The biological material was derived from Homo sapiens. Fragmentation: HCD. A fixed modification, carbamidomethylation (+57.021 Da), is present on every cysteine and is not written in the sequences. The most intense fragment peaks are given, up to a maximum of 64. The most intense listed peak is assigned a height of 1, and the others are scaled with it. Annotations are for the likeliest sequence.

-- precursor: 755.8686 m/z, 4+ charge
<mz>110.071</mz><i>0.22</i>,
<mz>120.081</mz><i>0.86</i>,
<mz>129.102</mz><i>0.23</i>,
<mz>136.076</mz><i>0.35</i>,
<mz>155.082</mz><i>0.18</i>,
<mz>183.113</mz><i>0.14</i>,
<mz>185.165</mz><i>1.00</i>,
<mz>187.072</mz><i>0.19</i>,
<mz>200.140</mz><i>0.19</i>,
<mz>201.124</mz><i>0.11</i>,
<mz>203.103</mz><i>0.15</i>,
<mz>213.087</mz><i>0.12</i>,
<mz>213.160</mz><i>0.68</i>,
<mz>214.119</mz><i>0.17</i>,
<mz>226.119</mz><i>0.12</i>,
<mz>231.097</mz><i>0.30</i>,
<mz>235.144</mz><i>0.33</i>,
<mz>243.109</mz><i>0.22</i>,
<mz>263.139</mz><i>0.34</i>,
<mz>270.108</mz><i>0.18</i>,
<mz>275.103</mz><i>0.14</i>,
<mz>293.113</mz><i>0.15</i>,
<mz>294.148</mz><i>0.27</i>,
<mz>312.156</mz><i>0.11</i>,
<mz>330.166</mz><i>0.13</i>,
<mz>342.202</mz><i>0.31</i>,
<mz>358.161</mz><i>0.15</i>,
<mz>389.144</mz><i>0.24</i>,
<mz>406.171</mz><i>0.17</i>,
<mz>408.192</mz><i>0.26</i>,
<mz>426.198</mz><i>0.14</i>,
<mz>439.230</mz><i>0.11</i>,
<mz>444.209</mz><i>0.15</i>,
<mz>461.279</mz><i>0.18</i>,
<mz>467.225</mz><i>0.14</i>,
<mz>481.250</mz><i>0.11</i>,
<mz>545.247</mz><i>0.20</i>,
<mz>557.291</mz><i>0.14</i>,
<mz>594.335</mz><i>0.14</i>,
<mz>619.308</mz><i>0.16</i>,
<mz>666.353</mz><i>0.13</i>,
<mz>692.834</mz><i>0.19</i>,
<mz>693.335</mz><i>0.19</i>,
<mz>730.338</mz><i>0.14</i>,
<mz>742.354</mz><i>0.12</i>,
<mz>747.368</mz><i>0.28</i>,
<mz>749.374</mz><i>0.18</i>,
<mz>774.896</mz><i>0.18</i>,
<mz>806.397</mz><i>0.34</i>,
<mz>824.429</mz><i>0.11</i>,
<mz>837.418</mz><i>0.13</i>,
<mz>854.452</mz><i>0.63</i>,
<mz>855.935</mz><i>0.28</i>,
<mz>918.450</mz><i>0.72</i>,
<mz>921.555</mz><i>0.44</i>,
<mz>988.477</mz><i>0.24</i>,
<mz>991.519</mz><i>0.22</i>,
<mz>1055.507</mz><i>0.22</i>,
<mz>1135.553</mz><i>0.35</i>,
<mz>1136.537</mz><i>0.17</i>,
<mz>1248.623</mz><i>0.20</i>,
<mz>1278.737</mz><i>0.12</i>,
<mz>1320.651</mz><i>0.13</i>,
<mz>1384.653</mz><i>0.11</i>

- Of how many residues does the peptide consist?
  Residue count: 25.

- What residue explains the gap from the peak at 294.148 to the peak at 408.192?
  gap=114.044; residue=asparagine (N); residue mass=114.043

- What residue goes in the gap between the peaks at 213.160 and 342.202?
  The match is glutamate (E): gap 129.042, residue mass 129.043.

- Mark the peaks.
  y2	294.15
y3	408.19
y4	545.25
y7	918.45
y8	1055.51
y11	1384.65
y11(2+)	692.83
y12(2+)	749.37
y13(2+)	806.40
y14(2+)	855.94
b2	213.16
b3	342.20
b5	619.31
b6	747.37
y1-H2O	129.10
y4-CH4SO	481.25
y5-CH4SO	594.34
y7-CH4SO	854.45
b6-NH3	730.34
a2	185.17
internal-LS-H2O	183.11
internal-GE	187.07
internal-LS	201.12
internal-ET-CO	203.10
internal-ET-H2O	213.09
internal-VN	214.12
internal-ET	231.10
internal-NQ	243.11
internal-EY-H2O	275.10
internal-EY	293.11
internal-TEV-H2O	312.16
internal-TEV	330.17
internal-YNQ	406.17
internal-TEVN	444.21
internal-SELH	467.23
imm. H	110.07
imm. F	120.08
imm. Y	136.08
y11(2+) iso1	693.34

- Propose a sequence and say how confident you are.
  {"LVEYNQFGETEVNLSELHPYLHNM[+15.9949]K": "99%"}

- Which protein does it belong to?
  Receptor-type tyrosine-protein phosphatase C (PTPRC, P08575), residues 909 to 933.

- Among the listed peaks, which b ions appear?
  b2, b3, b5 and b6.